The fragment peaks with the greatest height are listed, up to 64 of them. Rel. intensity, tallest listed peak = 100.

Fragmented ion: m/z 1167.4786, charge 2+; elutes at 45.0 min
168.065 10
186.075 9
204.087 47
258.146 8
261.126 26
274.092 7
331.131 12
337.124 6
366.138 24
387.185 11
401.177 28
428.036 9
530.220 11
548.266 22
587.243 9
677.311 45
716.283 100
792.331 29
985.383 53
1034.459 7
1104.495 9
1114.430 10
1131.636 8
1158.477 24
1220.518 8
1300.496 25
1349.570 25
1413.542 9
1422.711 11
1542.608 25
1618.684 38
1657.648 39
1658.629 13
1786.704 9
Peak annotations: {"548.266": "y5", "677.311": "y6", "792.331": "y7", "1034.459": "y9", "1220.518": "y11", "1349.570": "y12", "1618.684": "y15", "401.177": "b3", "530.220": "b4", "587.243": "b5", "716.283": "b6", "985.383": "b9", "1114.430": "b10", "1300.496": "b12", "1542.608": "b14", "1657.648": "b15", "1786.704": "b16", "258.146": "y2-H2O", "387.185": "y3-NH3", "1158.477": "precursor-H2O++"}
Ranking:
1. REDEGEPGDEGQ[+0.9840]LEDEGSQEK (prob. 98%)
Chemical formula: C91H140N26O46
Residues whose order the peaks leave open: R1-D3, P7-D9, G11-Q12, L13-E14, G17-K21

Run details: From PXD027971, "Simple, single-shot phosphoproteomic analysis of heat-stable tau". Species in the dataset: Macaca mulatta and Rattus norvegicus. Conditions of this sample: material: dorsolateral prefrontal cortex; time: 7 years of age; age group: young; extract: heat-stable fraction, TiO2 phosphopeptide enrichment. The protein sample was treated with trypsin for digestion. The instrument in this experiment was Q Exactive.